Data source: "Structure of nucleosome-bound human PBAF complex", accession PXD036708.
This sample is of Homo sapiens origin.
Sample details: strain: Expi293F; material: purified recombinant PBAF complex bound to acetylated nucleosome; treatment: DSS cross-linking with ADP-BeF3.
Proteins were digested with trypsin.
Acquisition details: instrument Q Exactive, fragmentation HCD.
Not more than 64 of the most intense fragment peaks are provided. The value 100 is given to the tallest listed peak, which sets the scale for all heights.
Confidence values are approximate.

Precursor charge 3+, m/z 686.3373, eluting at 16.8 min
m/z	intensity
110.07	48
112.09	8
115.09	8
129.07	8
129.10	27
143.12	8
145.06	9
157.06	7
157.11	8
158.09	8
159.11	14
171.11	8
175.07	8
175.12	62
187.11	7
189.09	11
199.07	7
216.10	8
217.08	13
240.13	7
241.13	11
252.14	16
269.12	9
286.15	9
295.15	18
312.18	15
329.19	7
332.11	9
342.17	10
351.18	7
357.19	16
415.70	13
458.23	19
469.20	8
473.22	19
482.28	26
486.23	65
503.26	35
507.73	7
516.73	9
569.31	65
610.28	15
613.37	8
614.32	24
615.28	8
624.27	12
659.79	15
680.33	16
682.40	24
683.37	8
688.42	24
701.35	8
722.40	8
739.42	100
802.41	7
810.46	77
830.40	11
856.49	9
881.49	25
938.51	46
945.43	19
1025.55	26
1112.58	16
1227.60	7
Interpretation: REAEKSEDSSGAAGLSGLHR (99%)
Mods: none
Formula: C82H137N29O33
Theoretical neutral mass: 2055.9934 Da
Error: -1.6 ppm
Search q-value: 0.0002
Source protein: Protein polybromo-1 (PBRM1, Q86U86)
Protein positions: 926-945
Observed mass: 2055.990 Da
Order not fixed by the main ion series: R1-E2, G17-L18
Peak identities:
  110.07 Imm-H
  112.09 Imm-R-NH3
  129.07 int(GA)
  143.12 int(GL-CO)
  145.06 int(SG)
  157.06 int(SS-H2O)
  157.11 y1-H2O
  158.09 y1-NH3
  171.11 int(GL)
  175.07 int(SS)
  175.12 y1
  189.09 int(SE-CO)
  199.07 int(SE-H2O)
  216.10 int(SGA)
  217.08 int(SE)
  269.12 b2-NH3
  286.15 b2
  295.15 y2-NH3
  312.18 y2
  332.11 int(SED)
  342.17 b6-H2O++
  351.18 b6++
  357.19 b3
  415.70 b7++
  458.23 a4
  469.20 b4-NH3
  473.22 b8++
  482.28 y4
  486.23 b4
  507.73 b9-H2O++
  516.73 b9++
  569.31 y5
  614.32 b5
  624.27 b12++
  659.79 b13++
  680.33 precursor-H2O+++
  682.40 y6
  701.35 b6
  722.40 y7-NH3
  739.42 y7
  810.46 y8
  830.40 b7
  881.49 y9
  938.51 y10
  945.43 b8
  1025.55 y11
  1112.58 y12
  1227.60 y13